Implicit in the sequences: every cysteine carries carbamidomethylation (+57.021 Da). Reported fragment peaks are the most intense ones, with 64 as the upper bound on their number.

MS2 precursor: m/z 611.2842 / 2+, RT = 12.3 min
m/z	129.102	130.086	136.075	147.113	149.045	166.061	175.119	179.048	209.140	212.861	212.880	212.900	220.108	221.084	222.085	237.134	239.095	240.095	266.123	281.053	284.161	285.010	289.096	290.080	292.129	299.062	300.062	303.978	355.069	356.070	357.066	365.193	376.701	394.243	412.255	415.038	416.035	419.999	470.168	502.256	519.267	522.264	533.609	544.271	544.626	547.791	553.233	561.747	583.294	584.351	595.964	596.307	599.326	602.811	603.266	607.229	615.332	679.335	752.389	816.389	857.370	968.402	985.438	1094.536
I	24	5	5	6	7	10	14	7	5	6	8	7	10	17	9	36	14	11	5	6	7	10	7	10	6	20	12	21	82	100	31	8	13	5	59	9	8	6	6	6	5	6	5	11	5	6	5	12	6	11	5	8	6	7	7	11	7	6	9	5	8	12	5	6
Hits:
1. VHQHIHYQC, secure
Modified residues: only the fixed ones | Theoretical neutral mass: 1220.5509 Da | Matched intensity: 22% | Cleavages seen: 7 of 8 | Protein: Fibroblast growth factor receptor-like 1 (FGFRL1, Q8N441) | Protein's organism: Homo sapiens | Neutral mass: 1220.554 Da | Residues whose order the peaks leave open: Y7-Q8
Identified fragments:
237.13 b2
376.70 b6^2
968.40 y7-NH3
561.75 y8^2
607.23 y4
290.08 y2-NH3
752.39 b6
365.19 b3
857.37 y6
179.05 y1
289.10 y2-H2O
615.33 b5
470.17 y3
502.26 b4
522.26 b8^2
209.14 a2
553.23 y8-NH3^2
136.08 imm Y
985.44 y7

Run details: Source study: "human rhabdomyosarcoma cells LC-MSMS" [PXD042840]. Derived from Homo sapiens. Proteolysis was carried out with trypsin. The peptide ions were fragmented by HCD; the mass spectrometer was Q Exactive HF.